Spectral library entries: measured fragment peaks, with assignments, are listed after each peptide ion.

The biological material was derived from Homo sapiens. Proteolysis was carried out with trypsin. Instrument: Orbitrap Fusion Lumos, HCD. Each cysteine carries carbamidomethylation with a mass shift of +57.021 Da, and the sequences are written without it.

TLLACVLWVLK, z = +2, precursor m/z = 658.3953
120.081;53
129.102;17 = y1-H2O
136.076;28
147.113;20 = y1
157.134;15
159.091;12 = Imm-W
171.112;12
175.119;12
178.221;24
183.149;14
185.128;21
187.144;100 = a2
199.180;19
200.139;12
201.123;14
211.143;14
215.139;69 = b2
221.129;26
226.119;42
227.175;11
229.100;14
233.164;13
242.150;18
244.093;15
256.165;21
260.196;15 = y2
284.197;29
298.141;11
328.225;17 = b3
359.267;11 = y3
367.198;25
376.188;16
386.137;10
399.229;18
433.210;27
500.287;20
501.269;14
518.297;19
528.281;14
545.345;15 = y4
546.292;24
663.324;14
666.337;14
711.378;11
737.362;12
757.500;11 = y6
798.413;25
816.452;20
834.449;51
835.450;77
860.403;49
887.499;18
889.519;18
911.491;19
917.523;33 = y7
948.529;16
973.483;24
988.568;47 = y8
1000.566;19
1017.581;13
1024.578;10
1101.644;52 = y9
1187.640;9
1216.561;12
Confidence in the match: 0.99